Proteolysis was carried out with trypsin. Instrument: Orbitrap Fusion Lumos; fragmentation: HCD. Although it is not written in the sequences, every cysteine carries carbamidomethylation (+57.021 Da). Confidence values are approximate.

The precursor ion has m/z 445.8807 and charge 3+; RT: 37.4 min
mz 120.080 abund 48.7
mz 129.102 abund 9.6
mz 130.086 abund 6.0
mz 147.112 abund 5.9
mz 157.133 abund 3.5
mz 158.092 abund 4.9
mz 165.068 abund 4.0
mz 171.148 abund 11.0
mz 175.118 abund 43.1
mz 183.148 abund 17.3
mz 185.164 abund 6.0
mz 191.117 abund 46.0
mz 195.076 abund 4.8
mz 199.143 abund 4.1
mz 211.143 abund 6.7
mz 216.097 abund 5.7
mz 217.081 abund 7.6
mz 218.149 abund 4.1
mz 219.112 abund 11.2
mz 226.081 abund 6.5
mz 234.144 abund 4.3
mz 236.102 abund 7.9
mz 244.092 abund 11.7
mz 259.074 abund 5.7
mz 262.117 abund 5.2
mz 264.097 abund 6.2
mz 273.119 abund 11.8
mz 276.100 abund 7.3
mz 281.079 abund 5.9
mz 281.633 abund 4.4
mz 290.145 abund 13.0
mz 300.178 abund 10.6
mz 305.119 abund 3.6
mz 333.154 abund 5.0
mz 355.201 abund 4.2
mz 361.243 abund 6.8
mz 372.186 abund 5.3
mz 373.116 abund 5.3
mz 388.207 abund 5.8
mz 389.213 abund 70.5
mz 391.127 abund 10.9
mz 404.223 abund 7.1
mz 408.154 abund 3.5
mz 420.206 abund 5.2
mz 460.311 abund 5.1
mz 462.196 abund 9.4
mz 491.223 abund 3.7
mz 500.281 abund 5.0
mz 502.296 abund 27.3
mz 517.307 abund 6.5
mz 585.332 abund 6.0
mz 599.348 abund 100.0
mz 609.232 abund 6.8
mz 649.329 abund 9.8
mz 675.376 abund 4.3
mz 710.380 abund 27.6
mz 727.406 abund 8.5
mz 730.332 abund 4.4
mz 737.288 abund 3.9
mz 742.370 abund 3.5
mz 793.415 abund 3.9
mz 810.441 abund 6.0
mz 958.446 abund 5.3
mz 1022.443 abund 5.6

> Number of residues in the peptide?
It contains 11 residues.

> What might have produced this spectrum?
- AFNEM(ox)QPIVDR, probability 99%

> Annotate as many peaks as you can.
{"120.080": "immonium F", "158.092": "y1-17", "175.118": "y1", "183.148": "internal-PI-28", "191.117": "a2", "211.143": "internal-PI", "216.097": "internal-NE-28", "219.112": "b2", "226.081": "internal-NE-18", "244.092": "internal-NE", "262.117": "internal-FN", "273.119": "y2-17", "276.100": "internal-M(ox)Q", "290.145": "y2", "300.178": "y5^2+", "333.154": "b3", "355.201": "y6-18^2+", "372.186": "y3-17", "373.116": "internal-NEM(ox)-18", "389.213": "y3", "391.127": "internal-NEM(ox)", "462.196": "b4", "502.296": "y4", "599.348": "y5", "609.232": "b5", "710.380": "y6-17", "727.406": "y6", "737.288": "b6", "810.441": "y7-64"}

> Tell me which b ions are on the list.
b2, b3, b4, b5 and b6.